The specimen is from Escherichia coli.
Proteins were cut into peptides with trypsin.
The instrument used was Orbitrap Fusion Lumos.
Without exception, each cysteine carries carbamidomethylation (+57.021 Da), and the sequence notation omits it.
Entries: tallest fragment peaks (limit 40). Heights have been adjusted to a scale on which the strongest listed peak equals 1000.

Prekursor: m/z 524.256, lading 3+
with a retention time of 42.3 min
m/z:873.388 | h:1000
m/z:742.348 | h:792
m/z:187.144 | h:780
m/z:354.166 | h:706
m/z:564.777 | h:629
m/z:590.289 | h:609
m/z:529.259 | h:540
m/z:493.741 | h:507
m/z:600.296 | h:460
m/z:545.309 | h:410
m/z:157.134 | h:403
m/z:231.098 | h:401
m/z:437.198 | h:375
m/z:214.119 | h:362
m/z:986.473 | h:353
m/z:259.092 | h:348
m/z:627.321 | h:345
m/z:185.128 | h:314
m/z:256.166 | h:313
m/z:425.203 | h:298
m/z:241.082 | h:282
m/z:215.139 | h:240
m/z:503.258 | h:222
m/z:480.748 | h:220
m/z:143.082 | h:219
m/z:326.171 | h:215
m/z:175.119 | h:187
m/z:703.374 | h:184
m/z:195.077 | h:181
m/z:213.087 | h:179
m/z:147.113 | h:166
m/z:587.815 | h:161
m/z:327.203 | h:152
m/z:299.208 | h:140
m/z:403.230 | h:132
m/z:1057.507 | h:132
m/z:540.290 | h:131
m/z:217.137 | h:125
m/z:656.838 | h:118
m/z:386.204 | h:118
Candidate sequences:
  EELAAALMDSHQQK, probability 0.99
PTMs: none; Calculated mass: 1569.7457 Da; Matched intensity: 71%; Source protein: Probable protease SohB (sohB, P0AG14); Measured neutral mass: 1569.746 Da
Identified fragments: 147.113 y1; 403.230 y3; 540.290 y4; 627.321 y5; 742.348 y6; 873.388 y7; 437.198 y7++; 986.473 y8; 493.741 y8++; 1057.507 y9; 529.259 y9++; 564.777 y10++; 600.296 y11++; 656.838 y12++; 259.092 b2; 386.204 y3-NH3; 241.082 b2-H2O; 354.166 b3-H2O; 425.203 b4-H2O; 231.098 a2; 143.082 int(AA); 157.134 int(LA-CO); 185.128 int(LA); 214.119 int(AAA); 256.166 int(LAA); 327.203 int(LAAA)